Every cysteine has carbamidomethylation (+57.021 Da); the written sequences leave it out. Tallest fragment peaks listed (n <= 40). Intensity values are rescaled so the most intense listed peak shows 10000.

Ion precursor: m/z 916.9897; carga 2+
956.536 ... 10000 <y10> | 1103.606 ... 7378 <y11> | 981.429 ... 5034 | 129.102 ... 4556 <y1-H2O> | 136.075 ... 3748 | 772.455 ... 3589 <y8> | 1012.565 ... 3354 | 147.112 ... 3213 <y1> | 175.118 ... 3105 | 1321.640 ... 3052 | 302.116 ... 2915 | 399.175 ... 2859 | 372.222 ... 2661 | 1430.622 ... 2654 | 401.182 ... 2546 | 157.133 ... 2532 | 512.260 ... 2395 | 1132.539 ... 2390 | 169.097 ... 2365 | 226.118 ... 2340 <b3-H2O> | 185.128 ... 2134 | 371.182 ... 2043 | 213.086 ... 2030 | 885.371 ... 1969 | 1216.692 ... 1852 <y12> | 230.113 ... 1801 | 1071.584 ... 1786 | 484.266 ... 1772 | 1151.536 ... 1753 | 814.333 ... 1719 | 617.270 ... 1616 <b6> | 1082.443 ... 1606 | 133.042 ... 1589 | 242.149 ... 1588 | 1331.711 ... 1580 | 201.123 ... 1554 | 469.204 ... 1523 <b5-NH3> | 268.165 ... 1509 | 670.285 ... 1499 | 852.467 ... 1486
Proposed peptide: AATQNMIFPSPGSSAILK (strong)
Modifications: none | Chemical formula: C81H133N21O25S | Matched intensity: 34% | Backbone bonds with an ion: 5 of 17 | Source protein: E3 ubiquitin-protein ligase MYCBP2 (MYCBP2, A0A671UVU0) | Species: Sparus aurata | Observed mass: 1831.965 Da | Order not shown by the fragments: A1-M6, P9-S10, P11-L17

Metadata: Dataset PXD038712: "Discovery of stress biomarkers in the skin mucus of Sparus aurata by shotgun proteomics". The sample material stems from Sparus aurata. Conditions of this sample: material: skin mucus; treatment: hypoxia. Peptides were generated by digestion with trypsin. Instrument for these spectra: Q Exactive.